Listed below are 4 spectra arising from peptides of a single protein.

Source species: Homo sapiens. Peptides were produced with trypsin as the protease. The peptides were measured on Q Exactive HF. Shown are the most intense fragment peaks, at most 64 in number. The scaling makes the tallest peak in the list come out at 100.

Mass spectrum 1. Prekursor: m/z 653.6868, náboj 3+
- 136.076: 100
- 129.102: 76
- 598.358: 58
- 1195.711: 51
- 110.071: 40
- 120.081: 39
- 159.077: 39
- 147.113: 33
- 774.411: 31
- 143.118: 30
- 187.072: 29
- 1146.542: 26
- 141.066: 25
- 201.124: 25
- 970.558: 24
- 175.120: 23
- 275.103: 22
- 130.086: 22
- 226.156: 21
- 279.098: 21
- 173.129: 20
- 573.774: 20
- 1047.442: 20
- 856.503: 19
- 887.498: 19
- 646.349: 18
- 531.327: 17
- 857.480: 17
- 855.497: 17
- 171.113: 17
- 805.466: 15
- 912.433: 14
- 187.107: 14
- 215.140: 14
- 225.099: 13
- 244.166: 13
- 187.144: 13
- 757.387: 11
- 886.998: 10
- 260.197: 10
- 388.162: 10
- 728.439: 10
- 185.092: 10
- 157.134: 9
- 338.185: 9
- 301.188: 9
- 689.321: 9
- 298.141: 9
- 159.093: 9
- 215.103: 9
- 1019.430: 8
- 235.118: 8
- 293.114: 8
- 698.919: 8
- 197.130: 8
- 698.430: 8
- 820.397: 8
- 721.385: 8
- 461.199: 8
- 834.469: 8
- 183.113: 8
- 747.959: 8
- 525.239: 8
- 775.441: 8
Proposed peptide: GEYDVTVPKLEGELKGPK
Match probability: 99%
Annotation: 147.113 [y1 +K]; 244.166 [y2 +P]; 301.188 [y3 +G]; 728.439 [y7]; 857.480 [y8 +E]; 970.558 [y9 +L]; 1195.711 [y11 +PK]; 598.358 [y11^2]; 747.959 [y14^2 +VTV]; 805.466 [y15^2 +D]; 886.998 [y16^2 +Y]; 187.072 [b2 +GE]; 129.102 [y1-H2O]; 130.086 [y1-NH3]; 226.156 [y2-H2O]; 757.387 [b14-NH3^2]; 159.077 [a2]; 136.076 [imm(Y)]; 887.498 [y16^2 M+1]

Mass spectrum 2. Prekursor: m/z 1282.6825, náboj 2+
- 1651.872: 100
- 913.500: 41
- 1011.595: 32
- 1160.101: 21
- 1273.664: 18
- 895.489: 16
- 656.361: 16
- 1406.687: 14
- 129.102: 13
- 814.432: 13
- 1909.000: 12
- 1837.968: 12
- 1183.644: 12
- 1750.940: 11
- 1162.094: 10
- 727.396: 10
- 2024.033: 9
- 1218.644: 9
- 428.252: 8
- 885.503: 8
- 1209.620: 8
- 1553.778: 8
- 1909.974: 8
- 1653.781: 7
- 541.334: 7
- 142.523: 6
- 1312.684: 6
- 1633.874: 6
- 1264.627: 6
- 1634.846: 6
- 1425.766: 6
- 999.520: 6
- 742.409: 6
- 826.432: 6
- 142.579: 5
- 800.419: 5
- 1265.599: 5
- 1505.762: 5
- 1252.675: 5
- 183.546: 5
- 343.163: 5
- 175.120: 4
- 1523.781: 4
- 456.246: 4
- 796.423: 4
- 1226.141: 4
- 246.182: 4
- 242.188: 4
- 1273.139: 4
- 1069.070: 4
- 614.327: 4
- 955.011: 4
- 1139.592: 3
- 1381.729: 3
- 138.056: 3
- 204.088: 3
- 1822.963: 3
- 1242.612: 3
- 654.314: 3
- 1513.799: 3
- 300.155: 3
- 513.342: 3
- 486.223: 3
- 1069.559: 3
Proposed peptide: LKGEIDASVPELEGDLRGPQVDVK
Match probability: 99%
Annotation: 246.182 [y2 +VK]; 742.409 [y7]; 1011.595 [y9 +LR]; 1183.644 [y11 +GD]; 1312.684 [y12 +E]; 1425.766 [y13 +L]; 1651.872 [y15 +PE]; 826.432 [y15^2]; 1750.940 [y16 +V]; 1837.968 [y17 +S]; 1909.000 [y18 +A]; 955.011 [y18^2]; 2024.033 [y19 +D]; 1069.070 [y20^2 +I]; 1162.094 [y22^2 +GE]; 1226.141 [y23^2 +K]; 242.188 [b2 +LK]; 428.252 [b4 +GE]; 541.334 [b5 +I]; 656.361 [b6 +D]; 727.396 [b7 +A]; 814.432 [b8 +S]; 913.500 [b9 +V]; 1139.592 [b11 +PE]; 1252.675 [b12 +L]; 1381.729 [b13 +E]; 1553.778 [b15 +GD]; 1822.963 [b17 +LR]; 1160.101 [b22^2]; 1209.620 [b23^2 +V]; 129.102 [y1-H2O]; 1633.874 [y15-H2O]; 1634.846 [y15-NH3]; 796.423 [b8-H2O]; 895.489 [b9-H2O]; 513.342 [a5]; 885.503 [a9]; 1273.664 [prec-H2O^2]; 300.155 [int GEI]; 343.163 [int QVD]

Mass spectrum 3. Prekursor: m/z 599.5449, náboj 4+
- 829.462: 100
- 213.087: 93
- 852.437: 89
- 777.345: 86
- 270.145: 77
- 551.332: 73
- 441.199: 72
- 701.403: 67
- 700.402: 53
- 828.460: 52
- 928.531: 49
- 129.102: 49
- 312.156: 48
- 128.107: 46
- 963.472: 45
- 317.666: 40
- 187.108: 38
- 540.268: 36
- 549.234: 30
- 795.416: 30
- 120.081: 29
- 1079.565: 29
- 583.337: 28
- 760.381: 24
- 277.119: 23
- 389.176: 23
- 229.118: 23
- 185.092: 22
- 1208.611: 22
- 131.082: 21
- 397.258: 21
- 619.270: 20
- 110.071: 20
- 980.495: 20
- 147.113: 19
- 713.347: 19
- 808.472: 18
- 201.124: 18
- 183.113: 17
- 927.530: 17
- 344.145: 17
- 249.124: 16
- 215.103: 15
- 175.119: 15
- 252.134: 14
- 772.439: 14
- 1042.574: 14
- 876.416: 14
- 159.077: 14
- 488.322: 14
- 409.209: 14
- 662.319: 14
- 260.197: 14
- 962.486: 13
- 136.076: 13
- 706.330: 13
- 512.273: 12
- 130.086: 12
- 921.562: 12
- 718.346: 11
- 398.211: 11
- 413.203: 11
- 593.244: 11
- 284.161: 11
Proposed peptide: SAKM[+15.9949]DIDVPDVEVQGPDWHLK
Match probability: 99%
Annotation: 147.113 [y1 +K]; 260.197 [y2 +L]; 397.258 [y3 +H]; 583.337 [y4 +W]; 795.416 [y6 +PD]; 398.211 [y6^2]; 852.437 [y7 +G]; 980.495 [y8 +Q]; 1079.565 [y9 +V]; 1208.611 [y10 +E]; 760.381 [y13^2 +PDV]; 159.077 [b2 +SA]; 549.234 [b5 +KM[+15.9949]D]; 662.319 [b6 +I]; 777.345 [b7 +D]; 389.176 [b7^2]; 876.416 [b8 +V]; 129.102 [y1-H2O]; 130.086 [y1-NH3]; 962.486 [y8-H2O]; 963.472 [y8-NH3]; 270.145 [b3-NH3]; 713.347 [b7-CH4SO]; 131.082 [a2]; 312.156 [int DVP]; 344.145 [int DID]; 441.199 [int PDVE]; 540.268 [int PDVEV]; 110.071 [imm(H)]

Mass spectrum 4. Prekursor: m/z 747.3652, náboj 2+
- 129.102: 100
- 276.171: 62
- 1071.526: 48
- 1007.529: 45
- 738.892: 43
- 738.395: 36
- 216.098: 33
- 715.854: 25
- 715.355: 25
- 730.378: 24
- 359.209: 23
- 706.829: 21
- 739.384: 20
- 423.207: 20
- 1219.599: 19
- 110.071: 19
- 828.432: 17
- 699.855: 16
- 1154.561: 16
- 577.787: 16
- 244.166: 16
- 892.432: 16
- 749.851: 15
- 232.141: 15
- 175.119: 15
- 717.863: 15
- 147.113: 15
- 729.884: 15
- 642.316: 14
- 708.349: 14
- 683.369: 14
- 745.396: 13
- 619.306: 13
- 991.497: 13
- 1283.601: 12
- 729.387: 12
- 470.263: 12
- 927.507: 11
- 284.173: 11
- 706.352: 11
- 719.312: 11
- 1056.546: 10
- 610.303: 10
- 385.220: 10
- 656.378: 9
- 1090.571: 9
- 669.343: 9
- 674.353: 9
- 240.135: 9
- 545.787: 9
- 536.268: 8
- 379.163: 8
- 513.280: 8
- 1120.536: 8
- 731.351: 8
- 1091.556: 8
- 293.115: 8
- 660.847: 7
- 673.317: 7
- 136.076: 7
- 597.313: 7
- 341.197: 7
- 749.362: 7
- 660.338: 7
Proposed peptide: FKM[+15.9949]PSM[+15.9949]NIQTHK
Match probability: 99%
Annotation: 147.113 [y1 +K]; 284.173 [y2 +H]; 385.220 [y3 +T]; 513.280 [y4 +Q]; 1071.526 [y9]; 536.268 [y9^2]; 276.171 [b2 +FK]; 423.207 [b3 +M[+15.9949]]; 129.102 [y1-H2O]; 1007.529 [y9-CH4SO]; 1154.561 [y10-CH4SO]; 359.209 [b3-CH4SO]; 110.071 [imm(H)]

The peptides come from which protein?
Neuroblast differentiation-associated protein AHNAK (AHNAK, Q09666).